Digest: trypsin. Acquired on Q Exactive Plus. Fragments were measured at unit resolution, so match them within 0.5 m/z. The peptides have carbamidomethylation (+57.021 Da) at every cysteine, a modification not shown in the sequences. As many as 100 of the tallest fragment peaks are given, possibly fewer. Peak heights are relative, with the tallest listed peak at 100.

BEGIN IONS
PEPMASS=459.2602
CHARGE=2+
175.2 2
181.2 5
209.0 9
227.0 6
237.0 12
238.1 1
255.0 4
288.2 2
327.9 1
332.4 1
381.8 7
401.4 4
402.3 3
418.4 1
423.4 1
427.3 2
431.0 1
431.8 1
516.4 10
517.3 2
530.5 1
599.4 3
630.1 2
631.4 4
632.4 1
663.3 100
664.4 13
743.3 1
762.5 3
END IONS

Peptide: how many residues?
7 residues.

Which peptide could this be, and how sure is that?
(ac)-LVM(ox)DLIR - 0.85

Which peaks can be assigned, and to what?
[(663.3, "y5"), (664.4, "y5 iso1"), (237.0, "b2-H2O"), (516.4, "y4"), (381.8, "y6^2"), (227.0, "a2"), (401.4, "y3"), (255.0, "b2"), (762.5, "y6"), (630.1, "b5"), (175.2, "y1"), (288.2, "y2")]

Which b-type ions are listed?
b2 and b5.

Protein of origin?
Large ribosomal subunit protein uL22 (rplV, P42060), residues 19 to 25.

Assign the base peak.
The ion y5 accounts for m/z 663.3: the last 5 residues (MDLIR), charge 1+.

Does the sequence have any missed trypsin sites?
Zero.